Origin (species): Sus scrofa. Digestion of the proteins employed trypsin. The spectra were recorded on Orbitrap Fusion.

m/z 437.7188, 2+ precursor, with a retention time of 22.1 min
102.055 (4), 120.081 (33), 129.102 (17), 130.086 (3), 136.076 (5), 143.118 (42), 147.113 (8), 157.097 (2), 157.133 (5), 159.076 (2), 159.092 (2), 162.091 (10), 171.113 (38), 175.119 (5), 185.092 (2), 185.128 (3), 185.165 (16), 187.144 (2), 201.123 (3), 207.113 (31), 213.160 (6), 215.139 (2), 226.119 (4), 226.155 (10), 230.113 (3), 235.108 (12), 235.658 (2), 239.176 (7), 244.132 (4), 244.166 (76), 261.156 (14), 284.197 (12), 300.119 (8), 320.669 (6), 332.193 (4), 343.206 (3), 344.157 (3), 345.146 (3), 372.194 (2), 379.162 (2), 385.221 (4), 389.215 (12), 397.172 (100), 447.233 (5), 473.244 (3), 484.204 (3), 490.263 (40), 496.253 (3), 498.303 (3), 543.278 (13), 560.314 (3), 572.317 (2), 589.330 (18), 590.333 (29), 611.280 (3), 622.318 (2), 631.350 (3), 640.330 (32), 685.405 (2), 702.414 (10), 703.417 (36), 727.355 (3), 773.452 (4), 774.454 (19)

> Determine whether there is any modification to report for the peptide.
Nope.

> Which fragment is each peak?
[(147.113, "y1 +K"), (244.166, "y2 +P"), (543.278, "y5 +PSD"), (640.330, "y6 +P"), (320.669, "y6++"), (235.108, "b2 +FS"), (129.102, "y1-H2O"), (130.086, "y1-NH3"), (226.155, "y2-H2O"), (622.318, "y6-H2O"), (207.113, "a2"), (300.119, "int PSD"), (397.172, "int PPSD"), (120.081, "immonium F")]

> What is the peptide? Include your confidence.
#1 FSPPSDPK, 0.99
Probably mixed in: VALVTGANK, 2+, precursor 436.76. Ions: b2 171.113, y2 261.156, b3 284.197, y3 332.193, y4 389.215, y5 490.263, y6 589.330, y7 702.414, y8 773.452